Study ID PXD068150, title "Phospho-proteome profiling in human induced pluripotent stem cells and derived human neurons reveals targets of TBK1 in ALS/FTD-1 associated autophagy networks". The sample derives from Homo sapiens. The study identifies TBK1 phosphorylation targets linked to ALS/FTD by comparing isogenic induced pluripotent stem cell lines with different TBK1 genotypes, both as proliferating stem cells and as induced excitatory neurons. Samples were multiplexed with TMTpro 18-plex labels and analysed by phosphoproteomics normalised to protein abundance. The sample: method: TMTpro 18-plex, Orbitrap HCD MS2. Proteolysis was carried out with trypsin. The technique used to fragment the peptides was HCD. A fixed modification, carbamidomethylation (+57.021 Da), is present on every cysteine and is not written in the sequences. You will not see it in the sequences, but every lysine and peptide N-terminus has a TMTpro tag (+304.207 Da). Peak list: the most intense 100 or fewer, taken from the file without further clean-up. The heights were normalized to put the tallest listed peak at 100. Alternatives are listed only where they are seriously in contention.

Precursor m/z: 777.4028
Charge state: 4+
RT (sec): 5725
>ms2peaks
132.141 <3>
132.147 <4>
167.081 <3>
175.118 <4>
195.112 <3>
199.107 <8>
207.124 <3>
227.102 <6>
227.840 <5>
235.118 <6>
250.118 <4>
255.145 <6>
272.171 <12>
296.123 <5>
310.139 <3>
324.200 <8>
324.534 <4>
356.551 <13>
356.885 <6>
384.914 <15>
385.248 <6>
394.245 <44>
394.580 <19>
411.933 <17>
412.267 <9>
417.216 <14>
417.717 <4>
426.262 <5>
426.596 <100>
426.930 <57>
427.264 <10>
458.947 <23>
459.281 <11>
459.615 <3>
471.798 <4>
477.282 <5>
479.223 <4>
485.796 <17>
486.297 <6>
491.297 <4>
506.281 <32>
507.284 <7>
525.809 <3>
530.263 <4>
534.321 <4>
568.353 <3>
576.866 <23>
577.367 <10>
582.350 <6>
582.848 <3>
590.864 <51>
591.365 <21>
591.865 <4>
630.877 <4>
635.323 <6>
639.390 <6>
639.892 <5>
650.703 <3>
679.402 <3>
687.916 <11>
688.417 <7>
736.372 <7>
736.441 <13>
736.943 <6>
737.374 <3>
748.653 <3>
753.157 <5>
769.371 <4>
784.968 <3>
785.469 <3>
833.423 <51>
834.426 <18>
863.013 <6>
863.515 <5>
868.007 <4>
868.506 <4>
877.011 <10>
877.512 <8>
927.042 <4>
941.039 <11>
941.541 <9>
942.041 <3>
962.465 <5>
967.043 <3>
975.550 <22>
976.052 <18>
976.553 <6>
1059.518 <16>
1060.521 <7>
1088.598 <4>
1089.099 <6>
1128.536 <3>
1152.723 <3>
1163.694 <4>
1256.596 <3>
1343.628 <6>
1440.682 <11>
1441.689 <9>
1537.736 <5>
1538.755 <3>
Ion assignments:
b9³⁺: 426.596
b9³⁺ 13C: 426.930
y7: 833.423
b8²⁺: 590.864
b8³⁺: 394.245
y4: 506.281
b10³⁺: 458.947
b16-H3PO4²⁺: 975.550
b8²⁺ 13C: 591.365
b8³⁺ 13C: 394.580
y7 13C: 834.426
b16-H3PO4²⁺ 13C: 976.052
b6²⁺: 485.796
y9: 1059.518
y7²⁺: 417.216
b7³⁺: 356.551
b11²⁺: 736.441
y2: 272.171
b15²⁺: 941.039
b10²⁺: 687.916
b10³⁺ 13C: 459.281
y13-H3PO4: 1440.682
b14²⁺: 877.011
b9³⁺ 13C2: 427.264
b15²⁺ 13C: 941.541
y13-H3PO4 13C: 1441.689
b6³⁺: 324.200
b14²⁺ 13C: 877.512
int PT: 199.107
y6: 736.372
b10²⁺ 13C: 688.417
y9 13C: 1060.521
y4 13C: 507.284
b9²⁺: 639.390
b11²⁺ 13C: 736.943
b6²⁺ 13C: 486.297
y12-H3PO4: 1343.628
int PE: 227.102
b16-H3PO4²⁺ 13C2: 976.553
b8-NH3²⁺: 582.350
int PH: 235.118
y2-NH3: 255.145
b18-H3PO4²⁺ 13C: 1089.099
y5: 635.323
b7³⁺ 13C: 356.885
b6-NH3²⁺: 477.282
y8: 962.465
b9²⁺ 13C: 639.892
y14-H3PO4: 1537.736
b8²⁺ 13C2: 591.865
b6³⁺ 13C: 324.534
b18-H3PO4²⁺: 1088.598
y7²⁺ 13C: 417.717
b7²⁺: 534.321
b14-H2O²⁺: 868.007
b8-NH3: 1163.694
tag reporter: 132.147
b14-H2O²⁺ 13C: 868.506
y14-H3PO4²⁺: 769.371
y9²⁺: 530.263
b9-NH3²⁺: 630.877
y1: 175.118
b11³⁺: 491.297
int PP: 195.112
b12²⁺: 784.968
y10-H3PO4: 1128.536
b10-NH3²⁺: 679.402
b7-NH3²⁺: 525.809
b10³⁺ 13C2: 459.615
tag reporter: 132.141
int PH-CO: 207.124
b12²⁺ 13C: 785.469
b8-NH3²⁺ 13C: 582.848
b15²⁺ 13C2: 942.041
y6 13C: 737.374
y11-H3PO4: 1256.596
Suggested sequence: RRPGAQPLPPPPPSQS[Phospho]PEPTEPHPR
Probability correct: 0.99
Modified residues: phosphorylation on S16
Elemental formula: C128[13C]7H214N39[15N]2O41P
Calculated monoisotopic mass: 3105.5834 Da
Matched intensity: 85%
Species: Homo sapiens
Precursor neutral mass: 3105.582 Da